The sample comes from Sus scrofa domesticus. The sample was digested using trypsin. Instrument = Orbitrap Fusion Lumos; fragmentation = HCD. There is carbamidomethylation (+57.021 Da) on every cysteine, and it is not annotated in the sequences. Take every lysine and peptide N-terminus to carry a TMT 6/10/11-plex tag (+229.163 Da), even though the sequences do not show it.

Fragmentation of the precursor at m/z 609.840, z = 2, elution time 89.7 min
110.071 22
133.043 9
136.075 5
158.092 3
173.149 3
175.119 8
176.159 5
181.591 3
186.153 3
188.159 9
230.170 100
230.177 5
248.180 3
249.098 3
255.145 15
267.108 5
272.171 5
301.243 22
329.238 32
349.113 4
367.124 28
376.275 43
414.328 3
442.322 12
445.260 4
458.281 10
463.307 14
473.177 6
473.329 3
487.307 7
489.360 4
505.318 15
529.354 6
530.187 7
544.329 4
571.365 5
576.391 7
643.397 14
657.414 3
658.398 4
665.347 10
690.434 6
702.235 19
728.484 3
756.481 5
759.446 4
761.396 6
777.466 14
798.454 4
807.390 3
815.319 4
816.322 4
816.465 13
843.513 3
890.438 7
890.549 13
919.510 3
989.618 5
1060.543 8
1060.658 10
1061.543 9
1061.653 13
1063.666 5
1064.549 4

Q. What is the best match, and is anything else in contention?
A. VELSTGMPR - 99%

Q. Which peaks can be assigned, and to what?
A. 175.12 y1 +R, 272.17 y2 +P, 761.40 y7, 890.44 y8 +E, 329.24 b1 +V, 458.28 b2 +E, 571.37 b3 +L, 658.40 b4 +S, 759.45 b5 +T, 816.47 b6 +G, 158.09 y1-NH3, 255.15 y2-NH3, 798.45 b6-H2O, 301.24 a1, 230.17 intact tag
Further peaks fit a co-eluting peptide: VISNLSK, 2+, precursor 609.90. Ions: 376.28 y1, 442.32 b2, 463.31 y2, 529.35 b3, 576.39 y3, 643.40 b4, 690.43 y4, 756.48 b5, 777.47 y5, 843.51 b6, 890.55 y6